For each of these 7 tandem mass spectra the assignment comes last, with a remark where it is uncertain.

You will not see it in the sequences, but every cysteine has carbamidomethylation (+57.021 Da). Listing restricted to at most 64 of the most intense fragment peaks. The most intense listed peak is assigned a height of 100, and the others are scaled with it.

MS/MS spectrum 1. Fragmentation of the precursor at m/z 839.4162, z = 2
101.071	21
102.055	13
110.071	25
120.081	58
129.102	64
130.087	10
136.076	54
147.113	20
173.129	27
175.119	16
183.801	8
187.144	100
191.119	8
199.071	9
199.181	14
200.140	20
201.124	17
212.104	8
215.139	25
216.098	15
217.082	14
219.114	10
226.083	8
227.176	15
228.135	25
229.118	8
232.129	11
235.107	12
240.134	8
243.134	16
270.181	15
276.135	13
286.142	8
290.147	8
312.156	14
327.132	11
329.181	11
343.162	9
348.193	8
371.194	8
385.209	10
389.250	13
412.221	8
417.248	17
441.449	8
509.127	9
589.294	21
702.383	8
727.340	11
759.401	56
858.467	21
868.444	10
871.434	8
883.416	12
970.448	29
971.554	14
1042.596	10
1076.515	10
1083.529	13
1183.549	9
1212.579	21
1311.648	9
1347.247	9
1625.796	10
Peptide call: NENNYALVGLGDIER via the M+1 peak (80%) or other (20%)
Labelled peaks: 175.119 [y1 +R] | 417.248 [y3 +IE] | 589.294 [y5 +GD] | 702.383 [y6 +L] | 759.401 [y7 +G] | 858.467 [y8 +V] | 971.554 [y9 +L] | 1042.596 [y10 +A] | 371.194 [y7-H2O^2] | 226.083 [b2-H2O] | 216.098 [a2] | 228.135 [int GLG] | 270.181 [int LVG] | 286.142 [int LGD] | 343.162 [int GLGD] | 348.193 [int YAL] | 102.055 [imm. E] | 136.076 [imm. Y]

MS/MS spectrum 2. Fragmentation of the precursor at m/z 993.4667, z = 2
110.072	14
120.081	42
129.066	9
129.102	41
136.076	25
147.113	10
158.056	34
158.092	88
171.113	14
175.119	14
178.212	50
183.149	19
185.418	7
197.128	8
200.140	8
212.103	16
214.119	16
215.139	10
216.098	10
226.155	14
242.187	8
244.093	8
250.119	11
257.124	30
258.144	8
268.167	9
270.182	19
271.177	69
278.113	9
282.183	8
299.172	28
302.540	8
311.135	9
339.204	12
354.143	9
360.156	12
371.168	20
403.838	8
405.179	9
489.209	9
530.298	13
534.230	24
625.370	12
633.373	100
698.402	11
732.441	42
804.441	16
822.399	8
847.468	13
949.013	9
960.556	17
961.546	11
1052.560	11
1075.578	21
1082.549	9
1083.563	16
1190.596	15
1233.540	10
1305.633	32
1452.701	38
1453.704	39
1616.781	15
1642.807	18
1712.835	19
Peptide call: [Acetyl]-N[Deamidated]VNYFDDDIDVPTFLR (65%) or [Acetyl]-NVN[Deamidated]YFDDDIDVPTFLR (20%)
Labelled peaks, taking the likeliest candidate: 175.119 [y1 +R] | 633.373 [y5] | 732.441 [y6 +V] | 847.468 [y7 +D] | 960.556 [y8 +I] | 1075.578 [y9 +D] | 1190.596 [y10 +D] | 1305.633 [y11 +D] | 1452.701 [y12 +F] | 158.092 [y1-NH3] | 271.177 [y2-NH3] | 197.128 [int VP] | 214.119 [int VN] | 250.119 [int NY-CO] | 278.113 [int NY] | 311.135 [int YF] | 120.081 [imm. F] | 136.076 [imm. Y] | 961.546 [y8 M+1] | 1453.704 [y12 M+1]

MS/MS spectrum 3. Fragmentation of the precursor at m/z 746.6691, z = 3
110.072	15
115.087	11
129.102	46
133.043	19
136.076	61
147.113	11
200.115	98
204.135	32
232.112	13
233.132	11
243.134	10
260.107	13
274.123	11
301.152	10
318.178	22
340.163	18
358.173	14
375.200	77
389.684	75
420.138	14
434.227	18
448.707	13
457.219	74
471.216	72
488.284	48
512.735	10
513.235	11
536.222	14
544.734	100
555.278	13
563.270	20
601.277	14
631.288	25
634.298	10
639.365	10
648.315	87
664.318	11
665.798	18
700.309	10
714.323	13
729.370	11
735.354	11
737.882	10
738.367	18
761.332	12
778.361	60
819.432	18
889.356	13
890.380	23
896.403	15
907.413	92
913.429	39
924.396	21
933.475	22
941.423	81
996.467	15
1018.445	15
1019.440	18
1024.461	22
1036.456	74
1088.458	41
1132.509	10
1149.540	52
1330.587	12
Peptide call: unknown

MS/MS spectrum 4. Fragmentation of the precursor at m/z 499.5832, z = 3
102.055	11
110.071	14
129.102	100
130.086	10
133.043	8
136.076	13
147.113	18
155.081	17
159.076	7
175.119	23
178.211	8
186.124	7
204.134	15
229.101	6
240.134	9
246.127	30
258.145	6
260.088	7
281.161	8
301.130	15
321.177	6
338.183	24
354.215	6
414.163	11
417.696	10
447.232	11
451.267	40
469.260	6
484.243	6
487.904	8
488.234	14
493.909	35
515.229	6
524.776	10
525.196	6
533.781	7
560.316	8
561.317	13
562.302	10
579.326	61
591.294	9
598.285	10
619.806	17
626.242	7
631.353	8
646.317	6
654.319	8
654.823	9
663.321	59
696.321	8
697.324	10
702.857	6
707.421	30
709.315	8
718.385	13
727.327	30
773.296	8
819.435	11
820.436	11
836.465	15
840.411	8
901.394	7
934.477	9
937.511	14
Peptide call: unidentified

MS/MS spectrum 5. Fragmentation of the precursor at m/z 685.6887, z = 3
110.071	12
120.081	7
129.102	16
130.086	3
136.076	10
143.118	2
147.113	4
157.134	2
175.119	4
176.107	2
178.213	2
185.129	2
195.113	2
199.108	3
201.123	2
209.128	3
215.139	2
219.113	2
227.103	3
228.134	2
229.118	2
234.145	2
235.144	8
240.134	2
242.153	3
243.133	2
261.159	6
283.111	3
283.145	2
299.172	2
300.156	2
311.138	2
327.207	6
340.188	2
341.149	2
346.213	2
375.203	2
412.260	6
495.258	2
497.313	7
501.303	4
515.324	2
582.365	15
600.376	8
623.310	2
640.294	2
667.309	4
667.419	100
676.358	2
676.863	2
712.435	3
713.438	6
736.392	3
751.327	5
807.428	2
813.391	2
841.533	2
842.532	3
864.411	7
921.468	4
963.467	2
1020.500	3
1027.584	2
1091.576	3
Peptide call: none found

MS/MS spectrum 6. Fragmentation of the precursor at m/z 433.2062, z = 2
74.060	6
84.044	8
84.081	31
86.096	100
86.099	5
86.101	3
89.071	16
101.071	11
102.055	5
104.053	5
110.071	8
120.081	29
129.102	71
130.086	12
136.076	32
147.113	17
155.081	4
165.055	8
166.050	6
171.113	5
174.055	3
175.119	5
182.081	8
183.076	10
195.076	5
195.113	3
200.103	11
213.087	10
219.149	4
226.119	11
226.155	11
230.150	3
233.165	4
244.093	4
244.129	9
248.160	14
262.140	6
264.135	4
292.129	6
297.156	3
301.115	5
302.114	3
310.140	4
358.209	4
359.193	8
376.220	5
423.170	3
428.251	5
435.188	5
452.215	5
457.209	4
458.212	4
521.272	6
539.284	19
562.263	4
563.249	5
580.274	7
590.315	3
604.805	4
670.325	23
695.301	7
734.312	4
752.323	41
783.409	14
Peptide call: LGGNN[Deamidated]FDK (55%) or LGGN[Deamidated]NFDK (45%)
Labelled peaks, taking the likeliest candidate: 147.113 [y1 +K] | 262.140 [y2 +D] | 695.301 [y6] | 752.323 [y7 +G] | 171.113 [b2 +LG] | 457.209 [b5 +GNN[Deamidated]] | 129.102 [y1-H2O] | 130.086 [y1-NH3] | 244.129 [y2-H2O] | 734.312 [y7-H2O] | 84.081 [imm. K-NH3] | 86.096 [imm. L/I] | 120.081 [imm. F]

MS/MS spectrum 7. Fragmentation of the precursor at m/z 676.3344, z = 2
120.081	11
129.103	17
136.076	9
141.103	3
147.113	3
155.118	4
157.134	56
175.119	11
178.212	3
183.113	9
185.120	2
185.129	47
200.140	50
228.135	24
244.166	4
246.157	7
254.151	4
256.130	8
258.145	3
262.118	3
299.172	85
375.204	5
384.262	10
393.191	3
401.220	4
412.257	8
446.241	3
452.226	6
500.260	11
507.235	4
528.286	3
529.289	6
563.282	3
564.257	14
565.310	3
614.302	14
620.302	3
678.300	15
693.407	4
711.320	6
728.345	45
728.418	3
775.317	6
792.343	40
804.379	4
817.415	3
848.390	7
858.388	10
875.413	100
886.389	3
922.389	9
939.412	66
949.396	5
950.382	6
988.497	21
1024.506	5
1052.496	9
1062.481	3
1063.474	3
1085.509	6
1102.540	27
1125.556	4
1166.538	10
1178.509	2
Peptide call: AINIFNNGNM[Oxidation]AR via the M+1 peak (99%)
PTMs: oxidation on M10
Matched intensity: 80%
Order taken from the database: A1-I2
Labelled peaks: 175.119 [y1 +R] | 246.157 [y2 +A] | 393.191 [y3 +M[Oxidation]] | 507.235 [y4 +N] | 564.257 [y5 +G] | 678.300 [y6 +N] | 792.343 [y7 +N] | 939.412 [y8 +F] | 1052.496 [y9 +I] | 1166.538 [y10 +N] | 185.129 [b2 +AI] | 299.172 [b3 +N] | 412.257 [b4 +I] | 500.260 [y5-CH4SO] | 614.302 [y6-CH4SO] | 728.345 [y7-CH4SO] | 775.317 [y7-NH3] | 875.413 [y8-CH4SO] | 922.389 [y8-NH3] | 988.497 [y9-CH4SO] | 1102.540 [y10-CH4SO] | 157.134 [a2] | 384.262 [a4] | 200.140 [int IN-CO] | 228.135 [int IN] | 262.118 [int FN] | 375.204 [int NIF] | 120.081 [imm. F]

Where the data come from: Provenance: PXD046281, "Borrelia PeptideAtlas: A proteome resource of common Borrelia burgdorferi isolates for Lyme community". Origin (species): Borreliella burgdorferi. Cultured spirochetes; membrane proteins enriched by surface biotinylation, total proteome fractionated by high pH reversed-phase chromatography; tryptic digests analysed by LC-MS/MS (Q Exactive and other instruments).